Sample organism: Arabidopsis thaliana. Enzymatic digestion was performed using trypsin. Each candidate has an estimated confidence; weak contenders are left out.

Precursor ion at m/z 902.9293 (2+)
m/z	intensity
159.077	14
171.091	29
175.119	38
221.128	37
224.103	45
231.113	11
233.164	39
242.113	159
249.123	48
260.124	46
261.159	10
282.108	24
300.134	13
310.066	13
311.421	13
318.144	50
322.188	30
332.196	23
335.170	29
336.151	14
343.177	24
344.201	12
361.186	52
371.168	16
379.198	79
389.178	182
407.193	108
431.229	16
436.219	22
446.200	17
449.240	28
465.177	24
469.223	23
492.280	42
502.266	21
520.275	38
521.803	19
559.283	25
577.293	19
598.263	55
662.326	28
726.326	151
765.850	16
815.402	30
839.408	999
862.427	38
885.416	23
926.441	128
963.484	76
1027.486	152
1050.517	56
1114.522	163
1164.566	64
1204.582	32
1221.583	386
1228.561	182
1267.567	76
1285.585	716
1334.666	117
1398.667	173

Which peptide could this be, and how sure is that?
ASTFIGNSTSIQEM[Oxidation]FR
Match confidence: 0.99

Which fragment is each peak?
175.119: y1
322.188: y2
469.223: y3
598.263: y4
726.326: y5
839.408: y6
926.441: y7
1027.486: y8
1114.522: y9
1228.561: y10
1285.585: y11
1398.667: y12
159.077: b2
260.124: b3
407.193: b4
520.275: b5
577.293: b6
662.326: y5-CH4SO
963.484: y8-CH4SO
1050.517: y9-CH4SO
1164.566: y10-CH4SO
1221.583: y11-CH4SO
1267.567: y11-H2O
1334.666: y12-CH4SO
242.113: b3-H2O
389.178: b4-H2O
502.266: b5-H2O
559.283: b6-H2O
379.198: a4
492.280: a5
221.128: internal-TF-CO
231.113: internal-TF-H2O
233.164: internal-FI-CO
249.123: internal-TF
261.159: internal-FI
449.240: internal-STFI

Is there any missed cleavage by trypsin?
None were missed.